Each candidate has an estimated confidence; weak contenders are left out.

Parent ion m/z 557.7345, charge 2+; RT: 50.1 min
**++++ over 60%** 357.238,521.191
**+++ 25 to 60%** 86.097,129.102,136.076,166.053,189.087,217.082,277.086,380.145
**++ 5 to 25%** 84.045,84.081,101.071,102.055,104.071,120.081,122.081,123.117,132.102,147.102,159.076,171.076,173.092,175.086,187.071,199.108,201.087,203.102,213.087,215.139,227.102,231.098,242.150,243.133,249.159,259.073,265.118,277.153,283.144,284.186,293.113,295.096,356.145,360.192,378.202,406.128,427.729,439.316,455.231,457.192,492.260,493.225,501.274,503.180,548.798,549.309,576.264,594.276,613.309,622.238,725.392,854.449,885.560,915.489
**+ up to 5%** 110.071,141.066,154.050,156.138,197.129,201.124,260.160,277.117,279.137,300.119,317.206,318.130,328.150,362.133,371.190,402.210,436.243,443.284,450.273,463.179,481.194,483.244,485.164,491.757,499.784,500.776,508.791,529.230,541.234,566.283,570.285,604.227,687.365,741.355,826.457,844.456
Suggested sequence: SEYLTPEEM(+15.99) 0.99
Theoretical neutral mass: 1113.4536 Da | Precursor error: +0.8 ppm | Observed mass: 1113.454 Da | Stretches of unproven order: S1-E2, P6-E7
Fragment assignments:
  166.053 y1
  295.096 y2
  521.191 y4
  622.238 y5
  217.082 b2
  380.145 b3
  493.225 b4
  594.276 b5
  231.098 y2-CH4SO
  277.086 y2-H2O
  406.128 y3-H2O
  457.192 y4-CH4SO
  503.180 y4-H2O
  604.227 y5-H2O
  362.133 b3-H2O
  576.264 b5-H2O
  189.087 a2
  566.283 a5
  328.150 TPE internal
  356.145 PEE internal
  360.192 YLT-H2O internal
  378.202 YLT internal
  84.045 Imm-E-H2O
  86.097 Imm-L/I
  102.055 Imm-E
  136.076 Imm-Y

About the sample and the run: Organism(s): Homo sapiens. Experimental condition: strain: HMy2.C1R transfected with HLA-B*40:02; material: B lymphoblastoid cells; extract: HLA class I-bound peptides (W6/32 immunoaffinity, acid elution). Proteolytic digestion was not part of the sample preparation. Instrument: Q Exactive (fragmentation by HCD).